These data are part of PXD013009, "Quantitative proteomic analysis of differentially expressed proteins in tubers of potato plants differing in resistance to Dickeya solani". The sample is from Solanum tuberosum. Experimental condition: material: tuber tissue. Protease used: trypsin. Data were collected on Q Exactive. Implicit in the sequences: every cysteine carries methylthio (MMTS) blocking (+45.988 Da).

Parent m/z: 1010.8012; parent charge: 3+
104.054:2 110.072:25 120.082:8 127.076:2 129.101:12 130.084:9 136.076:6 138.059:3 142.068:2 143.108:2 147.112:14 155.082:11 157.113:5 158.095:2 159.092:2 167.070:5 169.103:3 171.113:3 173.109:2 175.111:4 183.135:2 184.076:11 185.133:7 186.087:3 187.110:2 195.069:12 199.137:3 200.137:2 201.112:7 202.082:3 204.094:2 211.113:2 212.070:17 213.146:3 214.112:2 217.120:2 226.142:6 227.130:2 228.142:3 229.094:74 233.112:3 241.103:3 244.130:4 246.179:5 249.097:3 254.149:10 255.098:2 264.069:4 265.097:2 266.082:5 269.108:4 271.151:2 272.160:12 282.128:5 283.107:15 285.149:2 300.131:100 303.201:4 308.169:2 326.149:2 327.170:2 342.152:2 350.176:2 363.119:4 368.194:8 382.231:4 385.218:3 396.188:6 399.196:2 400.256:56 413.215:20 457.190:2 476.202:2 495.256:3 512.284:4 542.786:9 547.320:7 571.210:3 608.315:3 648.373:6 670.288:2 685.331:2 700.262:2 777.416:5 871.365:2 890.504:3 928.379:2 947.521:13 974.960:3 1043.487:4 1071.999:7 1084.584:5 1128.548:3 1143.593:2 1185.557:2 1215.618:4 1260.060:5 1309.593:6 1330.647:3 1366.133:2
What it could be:
  NNAIVCNIGHFDNEIDMHGLETFPGVK, 0.99
Modifications: only the fixed ones
Theoretical neutral mass: 3029.3834 Da
Error: -0.5 ppm
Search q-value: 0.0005
Ions assigned: 300.131 b3, 229.094 b2, 400.256 y4, 110.072 immonium H, 413.215 b4, 212.070 b2-NH3, 283.107 b3-NH3, 147.112 y1, 947.521 y9, 129.101 y1-H2O, 155.082 internal PG, 254.149 internal PGV, 542.786 y10^2, 120.082 immonium F, 547.320 y5, 1071.999 y19^2, 396.188 b4-NH3, 1309.593 y23^2, 648.373 y6, 1260.060 y22^2, 246.179 y2, 1084.584 y10, 777.416 y7, 303.201 y3, 363.119 internal VCN, 512.284 b5, 1215.618 y11, 269.108 internal MH, 1043.487 y18^2, 385.218 a4, 495.256 b5-NH3, 1330.647 y12, 974.960 y17^2, 608.315 y11^2, 171.113 internal IG, 890.504 y8, 1128.548 y20^2, 186.087 internal NA, 104.054 immonium M, 1366.133 y24^2, 308.169 internal IGH, 476.202 internal IVCN, 1185.557 y21^2